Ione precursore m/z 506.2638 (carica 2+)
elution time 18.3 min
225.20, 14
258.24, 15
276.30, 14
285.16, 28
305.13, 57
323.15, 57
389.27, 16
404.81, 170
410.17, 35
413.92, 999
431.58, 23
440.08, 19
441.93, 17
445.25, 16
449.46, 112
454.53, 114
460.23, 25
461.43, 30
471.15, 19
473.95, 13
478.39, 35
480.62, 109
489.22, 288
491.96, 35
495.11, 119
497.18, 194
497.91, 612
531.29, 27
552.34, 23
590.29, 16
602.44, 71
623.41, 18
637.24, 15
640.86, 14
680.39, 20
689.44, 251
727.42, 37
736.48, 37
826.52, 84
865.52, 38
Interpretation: KFM[Oxidation]EIAEK
Chance of being right: 25%
Also possible: QFLSM[Oxidation]IEK [20%]; QFLSLM[Oxidation]EK [15%]
More than one peptide fits the precursor and some of the fragments.
Measured neutral mass: 1010.513 Da
Fragment matches (top candidate): [(497.18, "precursor-H2O^2"), (460.23, "y4"), (552.34, "b4")]

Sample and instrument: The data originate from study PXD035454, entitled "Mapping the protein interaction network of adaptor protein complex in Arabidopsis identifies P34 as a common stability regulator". The sample was sourced from Arabidopsis thaliana. The sample: material: cell suspension culture. Digestion: trypsin. MS2 resolution: low (0.5 m/z tolerance).